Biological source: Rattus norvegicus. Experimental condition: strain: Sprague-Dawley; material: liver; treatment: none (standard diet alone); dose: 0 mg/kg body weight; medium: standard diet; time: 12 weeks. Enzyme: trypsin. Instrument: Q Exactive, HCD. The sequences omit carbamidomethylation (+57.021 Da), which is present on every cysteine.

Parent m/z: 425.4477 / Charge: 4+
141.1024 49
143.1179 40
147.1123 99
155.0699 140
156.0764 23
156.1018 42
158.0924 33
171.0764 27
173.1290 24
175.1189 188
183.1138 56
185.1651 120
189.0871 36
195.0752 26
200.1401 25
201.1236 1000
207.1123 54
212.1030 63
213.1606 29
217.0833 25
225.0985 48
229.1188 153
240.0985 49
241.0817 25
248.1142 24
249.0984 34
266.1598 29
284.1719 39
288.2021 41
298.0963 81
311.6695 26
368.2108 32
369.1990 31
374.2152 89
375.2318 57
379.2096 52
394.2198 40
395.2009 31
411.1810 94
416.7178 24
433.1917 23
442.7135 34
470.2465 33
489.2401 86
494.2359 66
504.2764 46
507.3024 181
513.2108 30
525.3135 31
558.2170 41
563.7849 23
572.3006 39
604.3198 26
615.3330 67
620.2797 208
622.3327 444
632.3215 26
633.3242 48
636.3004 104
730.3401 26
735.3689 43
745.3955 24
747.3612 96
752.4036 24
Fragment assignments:
175.1189: y(1)
747.3612: y(6)
411.1810: b(3)
298.0963: b(2)
375.2318: y(3)
633.3242: y(5)
504.2764: y(4)
558.2170: b(4)
288.2021: y(2)
442.7135: y(7)++
158.0924: y(1)-NH3
730.3401: y(6)-NH3
Sequence: CHLM[Oxidation]VASHNEESIR
Probability: 99%
Mass error: +0.2 ppm
Intensity explained: 16%
Observed mass: 1697.762 Da